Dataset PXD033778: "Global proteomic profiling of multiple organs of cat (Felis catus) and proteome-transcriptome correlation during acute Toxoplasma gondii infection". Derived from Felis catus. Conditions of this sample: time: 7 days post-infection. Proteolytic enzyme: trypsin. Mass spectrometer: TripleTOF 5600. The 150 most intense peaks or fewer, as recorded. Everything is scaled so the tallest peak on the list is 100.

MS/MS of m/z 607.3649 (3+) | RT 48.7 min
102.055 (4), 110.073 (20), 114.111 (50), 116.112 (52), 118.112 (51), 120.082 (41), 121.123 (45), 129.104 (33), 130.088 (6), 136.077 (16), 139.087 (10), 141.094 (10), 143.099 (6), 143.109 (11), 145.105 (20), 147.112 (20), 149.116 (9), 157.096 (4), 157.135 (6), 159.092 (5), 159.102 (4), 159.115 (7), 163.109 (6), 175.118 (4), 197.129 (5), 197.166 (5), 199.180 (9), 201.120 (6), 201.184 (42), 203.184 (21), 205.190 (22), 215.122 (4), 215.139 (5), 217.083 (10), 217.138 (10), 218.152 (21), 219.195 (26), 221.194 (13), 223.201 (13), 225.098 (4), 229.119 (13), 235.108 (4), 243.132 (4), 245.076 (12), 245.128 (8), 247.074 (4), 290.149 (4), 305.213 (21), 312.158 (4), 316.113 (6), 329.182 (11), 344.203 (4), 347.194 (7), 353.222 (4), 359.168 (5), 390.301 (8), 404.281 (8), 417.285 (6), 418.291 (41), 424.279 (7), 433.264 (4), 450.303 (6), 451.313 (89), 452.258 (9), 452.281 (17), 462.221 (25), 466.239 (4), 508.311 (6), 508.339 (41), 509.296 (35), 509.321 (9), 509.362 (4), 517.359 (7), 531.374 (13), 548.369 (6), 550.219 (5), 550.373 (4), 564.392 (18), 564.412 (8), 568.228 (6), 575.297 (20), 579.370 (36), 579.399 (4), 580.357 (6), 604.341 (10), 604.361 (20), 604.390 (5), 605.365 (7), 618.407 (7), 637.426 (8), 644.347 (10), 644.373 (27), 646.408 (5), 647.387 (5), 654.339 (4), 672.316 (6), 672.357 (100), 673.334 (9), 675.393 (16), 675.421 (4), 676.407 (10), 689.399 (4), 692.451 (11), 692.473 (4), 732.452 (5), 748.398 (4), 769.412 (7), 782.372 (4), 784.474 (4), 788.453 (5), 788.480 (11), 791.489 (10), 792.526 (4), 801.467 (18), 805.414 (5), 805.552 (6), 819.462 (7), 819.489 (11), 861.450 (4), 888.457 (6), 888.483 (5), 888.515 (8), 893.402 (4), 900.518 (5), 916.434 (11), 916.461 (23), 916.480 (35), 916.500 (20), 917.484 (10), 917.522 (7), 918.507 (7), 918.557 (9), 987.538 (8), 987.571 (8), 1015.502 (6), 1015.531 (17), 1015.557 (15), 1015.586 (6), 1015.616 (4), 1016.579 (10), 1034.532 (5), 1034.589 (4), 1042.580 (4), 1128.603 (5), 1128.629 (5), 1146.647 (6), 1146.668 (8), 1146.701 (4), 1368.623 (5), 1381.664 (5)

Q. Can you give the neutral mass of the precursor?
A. The calculation (m/z − 1.00728) × 3 returns 1819.073 Da.

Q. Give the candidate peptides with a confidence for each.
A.
1. [iTRAQ8plex]-FGYPFVIIAGK[iTRAQ8plex] [0.99]

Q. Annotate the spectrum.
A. 451.313: y1 | 508.339: y2 | 579.370: y3 | 692.451: y4 | 805.552: y5 | 452.281: b1 | 509.296: b2 | 672.357: b3 | 769.412: b4 | 916.480: b5 | 1015.557: b6 | 1128.629: b7 | 675.421: y4-NH3 | 676.407: y10-NH3++ | 654.339: b3-H2O | 424.279: a1 | 644.373: a3 | 888.483: a5 | 136.077: imm. Y | 114.111: reporter | 116.112: reporter | 118.112: reporter | 121.123: reporter | 917.484: b5 iso1

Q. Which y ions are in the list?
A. y1, y2, y3, y4 and y5.

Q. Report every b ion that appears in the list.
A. b1, b2, b3, b4, b5, b6 and b7.